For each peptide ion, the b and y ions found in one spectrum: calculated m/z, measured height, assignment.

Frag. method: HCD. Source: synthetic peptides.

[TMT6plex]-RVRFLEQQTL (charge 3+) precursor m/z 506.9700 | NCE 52
132.102 [72] [y1]; 193.639 [16] [b1++];
233.150 [17] [y2]; 321.224 [51] [b3++];
394.758 [30] [b4++]; 451.300 [27] [b5++];
485.340 [17] [b2]; 515.822 [100] [b6++];
579.851 [31] [b7++]; 788.509 [3] [b4];
1030.636 [4] [b6]

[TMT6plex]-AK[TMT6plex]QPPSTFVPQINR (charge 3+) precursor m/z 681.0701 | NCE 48
175.119 [84] [y1]; 289.162 [13] [y2];
301.207 [55] [b1]; 314.182 [4] [y5++];
329.736 [50] [b2++]; 393.766 [100] [b3++];
402.246 [16] [y3]; 442.292 [19] [b4++];
490.818 [3] [b5++]; 531.291 [5] [y9++];
534.334 [31] [b6++]; 584.858 [27] [b7++];
627.357 [72] [y5]; 726.426 [10] [y6];
786.524 [22] [b3]; 873.494 [10] [y7];
974.542 [6] [y8]; 1061.574 [8] [y9];
1158.627 [12] [y10]; 1255.679 [8] [y11]

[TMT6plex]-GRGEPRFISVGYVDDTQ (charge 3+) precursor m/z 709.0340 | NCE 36
147.076 [100] [y1]; 222.150 [2] [b2++];
248.124 [41] [y2]; 250.661 [1] [b3++];
287.192 [2] [b1]; 315.182 [21] [b4++];
363.151 [2] [y3]; 441.759 [7] [b6++];
443.293 [5] [b2]; 478.178 [1] [y4];
500.314 [1] [b3]; 515.293 [4] [b7++];
571.835 [4] [b8++]; 615.351 [10] [b9++];
629.357 [35] [b4]; 664.885 [10] [b10++];
693.396 [71] [b11++]; 774.928 [83] [b12++];
824.462 [16] [b13++]; 881.976 [56] [b14++];
939.489 [91] [b15++]; 990.013 [5] [b16++];
1496.738 [1] [y13]

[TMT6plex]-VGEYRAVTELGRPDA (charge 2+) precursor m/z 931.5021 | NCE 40
205.082 [7] [y2]; 302.135 [100] [y3];
329.239 [66] [b1]; 386.260 [27] [b2];
458.236 [8] [y4]; 502.790 [4] [b7++];
515.303 [82] [b3]; 553.314 [9] [b8++];
617.835 [42] [b9++]; 628.341 [53] [y6];
674.354 [38] [y12++]; 678.366 [21] [b4];
702.888 [20] [b11++]; 757.384 [6] [y7];
780.938 [44] [b12++]; 829.465 [13] [b13++];
834.467 [18] [b5]; 858.432 [16] [y8];
886.978 [64] [b14++]; 957.500 [24] [y9];
1004.573 [7] [b7]; 1028.537 [26] [y10];
1234.663 [23] [b9]; 1347.747 [6] [b10];
1404.768 [15] [b11]

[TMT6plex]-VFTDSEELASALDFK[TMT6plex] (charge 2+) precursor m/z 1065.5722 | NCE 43
329.239 [100] [b1]; 376.276 [46] [y1];
476.307 [34] [b2]; 523.344 [84] [y2];
577.355 [10] [b3]; 638.371 [16] [y3];
692.382 [48] [b4]; 751.455 [9] [y4];
779.414 [11] [b5]; 822.492 [5] [y5];
908.456 [18] [b6]; 909.524 [8] [y6];
980.561 [5] [y7]; 1037.499 [25] [b7];
1093.646 [2] [y8]; 1150.583 [8] [b8];
1221.620 [5] [b9]; 1308.652 [2] [b10]

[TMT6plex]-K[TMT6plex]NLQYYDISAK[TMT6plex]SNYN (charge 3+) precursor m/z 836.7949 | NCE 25
133.061 [2] [y1]; 296.124 [7] [y2];
407.781 [7] [b3++]; 471.810 [29] [b4++];
497.199 [4] [y4]; 506.767 [4] [y7++];
553.342 [32] [b5++]; 563.309 [4] [y8++];
634.874 [33] [b6++]; 692.387 [100] [b7++];
748.929 [55] [b8++]; 792.445 [33] [b9++];
814.555 [3] [b3]; 827.964 [17] [b10++];
854.457 [13] [y5]; 925.494 [10] [y6];
942.614 [6] [b4]; 1006.593 [12] [b11++];
1012.526 [26] [y7]; 1050.109 [3] [b12++];
1105.677 [3] [b5]; 1125.610 [14] [y8];
1240.637 [7] [y9]; 1403.700 [3] [y10]

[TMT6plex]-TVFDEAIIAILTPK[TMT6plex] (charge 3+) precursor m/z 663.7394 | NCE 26
237.168 [2] [y2++]; 287.692 [3] [y3++];
376.276 [12] [y1]; 473.328 [100] [y2];
574.376 [58] [y3]; 687.460 [30] [y4];
692.382 [1] [b4]; 800.544 [13] [y5];
821.424 [2] [b5]; 871.581 [9] [y6];
892.461 [22] [b6]; 984.665 [2] [y7];
1005.545 [32] [b7]; 1118.630 [6] [b8];
1189.667 [15] [b9]; 1302.751 [3] [b10]

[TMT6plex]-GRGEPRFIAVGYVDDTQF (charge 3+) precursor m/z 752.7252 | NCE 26
166.086 [38] [y1]; 294.145 [25] [y2];
315.182 [38] [b4++]; 629.357 [12] [b4];
656.888 [12] [b10++]; 766.930 [50] [b12++];
816.465 [50] [b13++]; 873.978 [50] [b14++];
931.492 [100] [b15++]; 982.015 [63] [b16++];
1046.045 [38] [b17++]

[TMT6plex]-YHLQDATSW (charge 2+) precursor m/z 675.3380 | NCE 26
205.097 [28] [y1]; 292.129 [48] [y2];
386.221 [23] [b4++]; 393.177 [6] [y3];
393.234 [3] [b1]; 443.735 [81] [b5++];
479.253 [100] [b6++]; 529.777 [49] [b7++];
530.292 [44] [b2]; 573.293 [35] [b8++];
643.377 [44] [b3]; 707.299 [3] [y6];
771.435 [30] [b4]; 820.384 [4] [y7];
886.462 [34] [b5]; 957.499 [51] [b6];
1058.547 [35] [b7]; 1145.579 [12] [b8]

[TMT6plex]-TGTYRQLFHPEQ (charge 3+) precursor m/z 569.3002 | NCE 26
147.076 [5] [y1]; 276.119 [1] [y2];
373.172 [23] [y3]; 404.729 [2] [b5++];
510.231 [1] [y4]; 525.301 [1] [b7++];
598.835 [13] [b8++]; 667.364 [100] [b9++];
780.412 [8] [b11++]; 1196.662 [4] [b8]

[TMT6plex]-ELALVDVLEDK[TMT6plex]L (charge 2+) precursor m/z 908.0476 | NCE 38
359.213 [71] [b1]; 472.297 [58] [b2];
473.295 [9] [y6++]; 489.360 [100] [y2];
543.334 [94] [b3]; 604.387 [30] [y3];
656.418 [74] [b4]; 733.429 [26] [y4];
755.486 [40] [b5]; 842.500 [20] [b11++];
846.513 [25] [y5]; 870.513 [74] [b6];
945.582 [36] [y6]; 969.582 [26] [b7];
1060.609 [33] [y7]; 1082.666 [15] [b8];
1159.677 [27] [y8]; 1211.708 [6] [b9];
1272.761 [16] [y9]; 1326.735 [21] [b10];
1343.798 [18] [y10]

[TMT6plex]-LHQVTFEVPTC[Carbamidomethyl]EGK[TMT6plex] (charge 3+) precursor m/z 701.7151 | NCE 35
304.690 [35] [b3++]; 343.254 [6] [b1];
354.224 [28] [b4++]; 361.689 [11] [y4++];
376.276 [12] [y1]; 404.748 [42] [b5++];
412.213 [6] [y5++]; 433.297 [49] [y2];
460.739 [53] [y6++]; 478.282 [18] [b6++];
480.313 [21] [b2]; 510.273 [5] [y7++];
542.803 [79] [b7++]; 562.340 [30] [y3];
592.337 [7] [b8++]; 608.372 [22] [b3];
707.440 [28] [b4]; 722.370 [33] [y4];
808.488 [13] [b5]; 823.418 [21] [y5];
920.471 [100] [y6]; 955.556 [6] [b6];
1019.539 [5] [y7]; 1084.599 [32] [b7];
1148.582 [2] [y8]; 1183.667 [16] [b8];
1295.650 [1] [y9]

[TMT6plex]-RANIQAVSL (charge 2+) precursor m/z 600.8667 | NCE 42
132.102 [8] [y1]; 219.134 [19] [y2];
342.721 [5] [b4++]; 386.271 [3] [b1];
406.751 [100] [b5++]; 442.269 [45] [b6++];
457.308 [1] [b2]; 491.803 [10] [b7++];
535.319 [3] [b8++]; 571.351 [4] [b3];
684.435 [5] [b4]; 812.494 [13] [b5];
883.531 [15] [b6]; 982.600 [2] [b7]